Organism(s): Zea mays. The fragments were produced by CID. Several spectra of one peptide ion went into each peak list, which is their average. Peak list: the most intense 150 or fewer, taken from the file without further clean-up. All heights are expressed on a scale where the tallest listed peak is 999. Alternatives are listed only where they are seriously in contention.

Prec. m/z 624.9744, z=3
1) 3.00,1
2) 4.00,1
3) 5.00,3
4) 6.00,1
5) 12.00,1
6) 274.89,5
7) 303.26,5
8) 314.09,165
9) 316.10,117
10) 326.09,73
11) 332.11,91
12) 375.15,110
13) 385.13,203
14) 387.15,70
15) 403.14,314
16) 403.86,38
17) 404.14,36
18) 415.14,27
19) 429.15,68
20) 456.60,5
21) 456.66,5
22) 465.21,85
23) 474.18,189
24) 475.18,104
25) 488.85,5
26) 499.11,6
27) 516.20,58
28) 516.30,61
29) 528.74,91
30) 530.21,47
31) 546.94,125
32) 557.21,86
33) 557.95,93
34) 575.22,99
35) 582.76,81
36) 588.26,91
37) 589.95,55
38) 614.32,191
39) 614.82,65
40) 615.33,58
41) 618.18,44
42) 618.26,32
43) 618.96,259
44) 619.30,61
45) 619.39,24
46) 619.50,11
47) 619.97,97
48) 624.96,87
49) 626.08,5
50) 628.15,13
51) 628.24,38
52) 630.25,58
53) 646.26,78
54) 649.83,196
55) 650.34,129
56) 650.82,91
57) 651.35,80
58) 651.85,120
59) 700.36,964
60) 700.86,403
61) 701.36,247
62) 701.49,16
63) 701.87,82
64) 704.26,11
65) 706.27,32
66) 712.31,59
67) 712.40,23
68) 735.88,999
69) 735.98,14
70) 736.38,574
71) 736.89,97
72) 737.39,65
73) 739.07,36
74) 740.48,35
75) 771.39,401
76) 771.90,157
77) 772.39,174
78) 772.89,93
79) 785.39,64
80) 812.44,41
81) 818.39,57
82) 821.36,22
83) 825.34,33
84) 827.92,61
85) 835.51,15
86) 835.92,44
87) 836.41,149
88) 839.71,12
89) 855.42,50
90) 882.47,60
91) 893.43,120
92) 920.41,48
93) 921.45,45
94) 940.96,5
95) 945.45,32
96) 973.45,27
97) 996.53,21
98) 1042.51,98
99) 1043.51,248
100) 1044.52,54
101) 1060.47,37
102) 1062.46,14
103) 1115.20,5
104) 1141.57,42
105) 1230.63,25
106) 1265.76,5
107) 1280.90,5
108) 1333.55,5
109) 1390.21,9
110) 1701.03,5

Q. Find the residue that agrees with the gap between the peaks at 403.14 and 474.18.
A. The gap amounts to 71.04; the matching residue is alanine (A) at residue mass 71.04.

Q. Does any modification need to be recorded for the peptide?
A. No, nothing to report.

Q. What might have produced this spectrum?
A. SDEAATAGKPQWDAAQVK
Match confidence: secure, 99%

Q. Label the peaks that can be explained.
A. 314.09 (b3-H2O), 316.10 (internal DEA), 332.11 (b3), 375.15 (a4), 385.13 (b4-H2O), 387.15 (internal DEAA), 403.14 (b4), 404.14 (b4 isotope), 474.18 (b5), 516.30 (y5), 528.74 (b11++), 557.21 (b6-H2O), 575.22 (b6), 614.32 (y11++), 614.82 (y11++ isotope), 615.33 (y11++ 2nd isotope), 618.26 (a7), 618.96 (precursor-H2O+++), 619.30 (precursor-H2O+++ isotope), 624.96 (precursor+++), 628.24 (b7-H2O), 646.26 (b7), 649.83 (y12++), 650.34 (y12++ isotope), 700.36 (y13++), 700.86 (y13++ isotope), 701.36 (y13++ 2nd isotope), 701.87 (y13++ 3rd isotope), 735.88 (y14++), 736.38 (y14++ isotope), 736.89 (y14++ 2nd isotope), 737.39 (y14++ 3rd isotope), 771.39 (y15++), 771.90 (y15++ isotope), 772.39 (y15++ 2nd isotope), 772.89 (y15++ 3rd isotope), 835.92 (y16++), 893.43 (y17++), 945.45 (y8), 1042.51 (y9)

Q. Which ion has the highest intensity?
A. For m/z 735.88, the assignment is y14++: the last 14 residues (ATAGKPQWDAAQVK), charge 2+.

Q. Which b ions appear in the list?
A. b3, b4, b5, b6, b7 and b11.

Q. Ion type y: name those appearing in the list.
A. y5, y8, y9, y11, y12, y13, y14, y15, y16 and y17.